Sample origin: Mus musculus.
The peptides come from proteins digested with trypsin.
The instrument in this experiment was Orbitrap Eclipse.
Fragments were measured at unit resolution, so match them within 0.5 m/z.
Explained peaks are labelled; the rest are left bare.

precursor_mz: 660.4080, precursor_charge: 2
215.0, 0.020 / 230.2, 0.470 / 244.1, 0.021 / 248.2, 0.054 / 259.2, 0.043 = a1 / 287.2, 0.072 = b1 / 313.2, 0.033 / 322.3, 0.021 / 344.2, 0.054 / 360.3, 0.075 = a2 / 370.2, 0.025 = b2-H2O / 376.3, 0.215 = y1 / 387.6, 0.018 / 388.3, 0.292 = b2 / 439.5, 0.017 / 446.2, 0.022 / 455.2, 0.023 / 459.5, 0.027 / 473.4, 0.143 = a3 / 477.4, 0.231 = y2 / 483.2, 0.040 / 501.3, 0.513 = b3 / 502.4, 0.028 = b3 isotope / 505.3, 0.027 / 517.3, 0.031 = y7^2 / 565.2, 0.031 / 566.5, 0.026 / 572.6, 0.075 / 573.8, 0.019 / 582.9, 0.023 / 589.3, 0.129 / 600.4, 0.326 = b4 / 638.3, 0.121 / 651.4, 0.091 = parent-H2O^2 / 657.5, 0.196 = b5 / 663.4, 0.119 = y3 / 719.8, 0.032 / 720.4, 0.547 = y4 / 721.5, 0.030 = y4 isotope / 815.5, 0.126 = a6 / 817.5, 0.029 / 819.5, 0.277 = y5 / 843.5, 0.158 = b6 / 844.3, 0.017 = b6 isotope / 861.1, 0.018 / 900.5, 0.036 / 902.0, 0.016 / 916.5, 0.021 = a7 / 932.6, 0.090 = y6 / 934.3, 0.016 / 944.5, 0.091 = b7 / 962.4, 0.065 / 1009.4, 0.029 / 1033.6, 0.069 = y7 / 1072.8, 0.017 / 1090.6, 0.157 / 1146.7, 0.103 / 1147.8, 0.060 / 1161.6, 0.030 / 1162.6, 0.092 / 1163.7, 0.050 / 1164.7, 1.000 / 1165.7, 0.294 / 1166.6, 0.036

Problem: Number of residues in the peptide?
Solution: 8 residues.

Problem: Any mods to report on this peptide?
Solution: Yes - a TMT 6/10/11-plex tag on the N-terminus and a TMT 6/10/11-plex tag on K8.

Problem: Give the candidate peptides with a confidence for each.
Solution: (tmt)-GTLVGWTK(tmt)
ID confidence: 0.99

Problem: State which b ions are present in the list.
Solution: b1, b2, b3, b4, b5, b6 and b7.